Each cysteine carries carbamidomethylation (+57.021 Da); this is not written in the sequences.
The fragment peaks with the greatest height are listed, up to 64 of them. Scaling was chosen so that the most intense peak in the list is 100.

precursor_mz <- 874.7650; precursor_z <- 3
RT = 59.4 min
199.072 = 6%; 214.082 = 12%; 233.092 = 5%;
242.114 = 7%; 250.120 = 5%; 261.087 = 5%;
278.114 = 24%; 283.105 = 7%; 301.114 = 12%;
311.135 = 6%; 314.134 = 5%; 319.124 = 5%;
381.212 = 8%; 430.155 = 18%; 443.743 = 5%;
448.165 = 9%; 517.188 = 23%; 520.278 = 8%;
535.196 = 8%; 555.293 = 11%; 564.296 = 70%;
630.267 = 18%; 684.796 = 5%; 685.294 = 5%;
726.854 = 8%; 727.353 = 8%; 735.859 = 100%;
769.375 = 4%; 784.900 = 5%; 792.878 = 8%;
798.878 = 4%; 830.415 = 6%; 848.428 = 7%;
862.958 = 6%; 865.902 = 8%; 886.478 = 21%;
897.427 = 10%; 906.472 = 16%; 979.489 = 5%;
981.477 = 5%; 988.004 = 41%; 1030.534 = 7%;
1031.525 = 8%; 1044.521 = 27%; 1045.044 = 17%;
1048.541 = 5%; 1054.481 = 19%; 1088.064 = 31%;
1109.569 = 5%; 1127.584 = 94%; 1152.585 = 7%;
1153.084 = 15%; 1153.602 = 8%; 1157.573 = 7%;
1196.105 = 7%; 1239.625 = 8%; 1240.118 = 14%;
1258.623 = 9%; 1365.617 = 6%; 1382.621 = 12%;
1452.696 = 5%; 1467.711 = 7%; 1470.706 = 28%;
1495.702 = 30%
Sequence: [+43.0058]-TSSESIYSRPGSSIPGSPGHTIYAK
Chance of being right: 0.99
Modified residues: carbamylation on the N-terminus
Chemical formula: C113H176N32O40
Monoisotopic mass: 2621.2722 Da
Error: +0.4 ppm
Intensity explained: 60%
Bond coverage: 14 of 24
Species: Homo sapiens
Order taken from the database: P10-S13, G16-S17, P18-I22, Y23-K25
What each peak is:
199.072 = 6% none; 214.082 = 12% b2-H2O; 233.092 = 5% none;
242.114 = 7% int PGS; 250.120 = 5% none; 261.087 = 5% none;
278.114 = 24% none; 283.105 = 7% none; 301.114 = 12% b3-H2O;
311.135 = 6% none; 314.134 = 5% none; 319.124 = 5% b3;
381.212 = 8% y3; 430.155 = 18% b4-H2O; 443.743 = 5% y8 2+;
448.165 = 9% b4; 517.188 = 23% b5-H2O; 520.278 = 8% none;
535.196 = 8% b5; 555.293 = 11% y11-H2O 2+; 564.296 = 70% y11 2+;
630.267 = 18% b6-H2O; 684.796 = 5% none; 685.294 = 5% none;
726.854 = 8% none; 727.353 = 8% none; 735.859 = 100% none;
769.375 = 4% none; 784.900 = 5% y16 2+; 792.878 = 8% none;
798.878 = 4% none; 830.415 = 6% none; 848.428 = 7% none;
862.958 = 6% y17 2+; 865.902 = 8% none; 886.478 = 21% y8;
897.427 = 10% none; 906.472 = 16% y18 2+; 979.489 = 5% y19-NH3 2+;
981.477 = 5% none; 988.004 = 41% y19 2+; 1030.534 = 7% y10;
1031.525 = 8% none; 1044.521 = 27% none; 1045.044 = 17% none;
1048.541 = 5% none; 1054.481 = 19% b9; 1088.064 = 31% y21 2+;
1109.569 = 5% y11-H2O; 1127.584 = 94% y11; 1152.585 = 7% y22 2+;
1153.084 = 15% y22 2+ isotope; 1153.602 = 8% none; 1157.573 = 7% none;
1196.105 = 7% y23 2+; 1239.625 = 8% y24 2+; 1240.118 = 14% y24 2+ isotope;
1258.623 = 9% none; 1365.617 = 6% none; 1382.621 = 12% b13;
1452.696 = 5% none; 1467.711 = 7% a14; 1470.706 = 28% none;
1495.702 = 30% b14

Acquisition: organism=Homo sapiens. Sample conditions: strain: U2OS; treatment: hydroxyurea; time: 24 h; extract: His10-SUMO-2 conjugate purification (denaturing). The enzyme used for digestion was trypsin. The technique used to fragment the peptides was HCD.